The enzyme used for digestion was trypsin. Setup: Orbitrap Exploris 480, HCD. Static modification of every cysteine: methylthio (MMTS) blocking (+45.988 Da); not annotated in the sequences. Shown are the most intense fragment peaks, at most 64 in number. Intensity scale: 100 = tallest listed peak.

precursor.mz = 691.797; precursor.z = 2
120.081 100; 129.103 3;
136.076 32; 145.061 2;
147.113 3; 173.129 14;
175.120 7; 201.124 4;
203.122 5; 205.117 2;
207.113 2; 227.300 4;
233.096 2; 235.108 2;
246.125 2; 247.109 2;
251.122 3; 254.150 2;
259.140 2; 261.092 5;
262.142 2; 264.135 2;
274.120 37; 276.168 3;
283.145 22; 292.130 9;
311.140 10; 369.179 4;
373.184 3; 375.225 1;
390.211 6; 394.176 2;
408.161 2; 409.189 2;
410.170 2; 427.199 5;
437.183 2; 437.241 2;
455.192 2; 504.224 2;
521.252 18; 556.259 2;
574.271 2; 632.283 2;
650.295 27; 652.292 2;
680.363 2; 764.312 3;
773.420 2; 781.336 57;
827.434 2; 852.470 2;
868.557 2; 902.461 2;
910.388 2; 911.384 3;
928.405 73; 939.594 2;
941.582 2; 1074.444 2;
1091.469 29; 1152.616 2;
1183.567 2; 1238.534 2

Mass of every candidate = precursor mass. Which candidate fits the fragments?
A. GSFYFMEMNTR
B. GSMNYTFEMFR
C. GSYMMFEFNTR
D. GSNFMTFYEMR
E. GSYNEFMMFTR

A, i.e. GSFYFMEMNTR. Series b and y, matched ions: 12 for A, 3 for B, 5 for C, 3 for D and 4 for E.

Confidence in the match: firm
Labelled peaks: 120.081 (F immonium) | 136.076 (Y immonium) | 145.061 (b2) | 175.120 (y1) | 207.113 (internal SF-CO) | 233.096 (internal ME-CO) | 235.108 (internal SF) | 259.140 (y2-NH3) | 261.092 (internal ME) | 264.135 (a3) | 274.120 (b3-H2O) | 276.168 (y2) | 283.145 (internal FY-CO) | 292.130 (b3) | 311.140 (internal FY) | 373.184 (y3-NH3) | 390.211 (y3) | 408.161 (internal FME) | 427.199 (a4) | 437.183 (b4-H2O) | 455.192 (b4) | 504.224 (y4-NH3) | 521.252 (y4) | 632.283 (y5-H2O) | 650.295 (y5) | 764.312 (y6-NH3) | 781.336 (y6) | 910.388 (y7-H2O) | 911.384 (y7-NH3) | 928.405 (y7) | 1074.444 (y8-NH3) | 1091.469 (y8) | 1238.534 (y9)